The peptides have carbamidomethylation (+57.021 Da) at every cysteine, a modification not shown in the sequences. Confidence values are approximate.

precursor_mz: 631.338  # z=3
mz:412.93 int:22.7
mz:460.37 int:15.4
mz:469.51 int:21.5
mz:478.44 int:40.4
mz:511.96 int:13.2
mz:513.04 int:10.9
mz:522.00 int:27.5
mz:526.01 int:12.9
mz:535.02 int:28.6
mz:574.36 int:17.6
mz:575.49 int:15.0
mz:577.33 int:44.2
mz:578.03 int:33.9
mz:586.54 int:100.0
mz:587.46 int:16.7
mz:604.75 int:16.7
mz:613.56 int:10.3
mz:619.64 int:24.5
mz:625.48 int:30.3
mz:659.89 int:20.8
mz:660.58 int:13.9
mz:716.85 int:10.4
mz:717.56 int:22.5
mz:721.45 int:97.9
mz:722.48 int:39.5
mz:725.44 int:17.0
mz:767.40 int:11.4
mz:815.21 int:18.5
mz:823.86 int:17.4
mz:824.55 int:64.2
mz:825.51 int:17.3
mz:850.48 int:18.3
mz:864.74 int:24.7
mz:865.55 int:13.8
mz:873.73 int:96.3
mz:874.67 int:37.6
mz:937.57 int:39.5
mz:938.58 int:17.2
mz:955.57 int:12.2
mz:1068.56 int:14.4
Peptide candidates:
- YHIPTIVMSEFNTIVK (confidence 0.99)
Modifications: none
Calculated monoisotopic mass: 1890.9914 Da
Share of listed intensity explained: 67%
Cleavages seen: 10 of 15
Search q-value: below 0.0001
Protein: UDP-N-acetylmuramate--L-alanine ligase (murC, A0ABT5UVH3)
Location: 420-435
Organism: Eubacterium limosum
Precursor neutral mass: 1890.992 Da
Residues whose order the peaks leave open: Y1-I6
Labelled peaks:
y4: 460.37
y5 +N: 574.36
y6 +F: 721.45
y7 +E: 850.48
y8 +S: 937.57
y9 +M: 1068.56
y9++: 535.02
b6: 725.44
b7++ +V: 412.93
b8 +M: 955.57
b8++: 478.44
b9++ +S: 522.00
b10++ +E: 586.54
b11++ +F: 659.89
b12++ +N: 716.85
b13++ +T: 767.40
b14++ +I: 823.86
b15++ +V: 873.73
y8++ or b8-H2O++: 469.51
y15+++ or b10-H2O++: 577.33
parent-H2O+++: 625.48
y6 isotope: 722.48
y8 isotope: 938.58

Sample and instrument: Source species: Eubacterium limosum. Recorded for this sample: strain: ATCC 8486; material: cells; medium: defined medium with 50 mM proline betaine; treatment: growth substrate proline betaine. The sample was digested using trypsin. Instrument for these spectra: Orbitrap Fusion. Expect fragment mass errors of up to 0.5 m/z.